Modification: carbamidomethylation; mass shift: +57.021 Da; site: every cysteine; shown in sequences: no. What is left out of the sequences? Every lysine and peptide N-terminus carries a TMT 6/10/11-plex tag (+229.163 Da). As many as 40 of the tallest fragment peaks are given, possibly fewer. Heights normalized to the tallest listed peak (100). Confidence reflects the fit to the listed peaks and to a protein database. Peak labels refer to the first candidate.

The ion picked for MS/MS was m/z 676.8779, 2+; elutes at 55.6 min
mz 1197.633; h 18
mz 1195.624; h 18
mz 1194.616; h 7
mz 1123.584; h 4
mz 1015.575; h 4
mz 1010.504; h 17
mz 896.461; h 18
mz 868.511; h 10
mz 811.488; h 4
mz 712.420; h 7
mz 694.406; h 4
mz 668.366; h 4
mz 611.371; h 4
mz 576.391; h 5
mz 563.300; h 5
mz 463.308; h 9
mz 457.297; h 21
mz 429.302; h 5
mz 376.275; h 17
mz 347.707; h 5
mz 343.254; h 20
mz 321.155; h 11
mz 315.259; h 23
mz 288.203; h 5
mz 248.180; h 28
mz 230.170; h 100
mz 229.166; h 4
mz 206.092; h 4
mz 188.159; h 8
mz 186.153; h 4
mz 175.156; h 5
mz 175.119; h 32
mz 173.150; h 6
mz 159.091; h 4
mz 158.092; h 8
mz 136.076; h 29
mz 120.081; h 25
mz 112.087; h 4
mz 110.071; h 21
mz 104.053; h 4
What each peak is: 112.087 Imm-R-17; 120.081 Imm-F; 136.076 Imm-Y; 158.092 y(1)-17; 175.119 y(1); 230.170 intact tag; 315.259 a(1); 321.155 y(2)-17; 343.254 b(1); 429.302 a(2); 457.297 b(2); 611.371 b(4); 668.366 precursor-17^2; 694.406 b(5)-18; 712.420 b(5); 811.488 b(6); 868.511 b(7); 896.461 y(8); 1010.504 y(9); 1015.575 b(8)
Peptide call: INPGTVGFYR
P(correct): 0.99
Lower-ranked matches: none close
Mods: only the fixed ones
Chemical formula: C60[13C]4H98N15[15N]O16
Intensity explained: 66%
Cleavages seen: 8 of 9
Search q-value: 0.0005
Protein match: Aminopeptidase (NPEPPS, A0A669EJ52)
Protein positions: 607-616
Taxon: Oreochromis niloticus
Observed mass: 1351.741 Da
Stretches of unproven order: P3-G4

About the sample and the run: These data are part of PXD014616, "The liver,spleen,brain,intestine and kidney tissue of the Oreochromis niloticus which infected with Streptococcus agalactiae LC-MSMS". The sample originates from Oreochromis niloticus niloticus. Tissue lysis in urea/SDS, reduction, alkylation, trypsin digestion, TMT labelling, pooling, high-pH reversed-phase fractionation, then nanoLC C18 with Q Exactive MS/MS (m/z 350-1300). Sample conditions: fraction: 10. Peptides were generated by digestion with trypsin. The peptide ions were fragmented by HCD; the mass spectrometer was Q Exactive.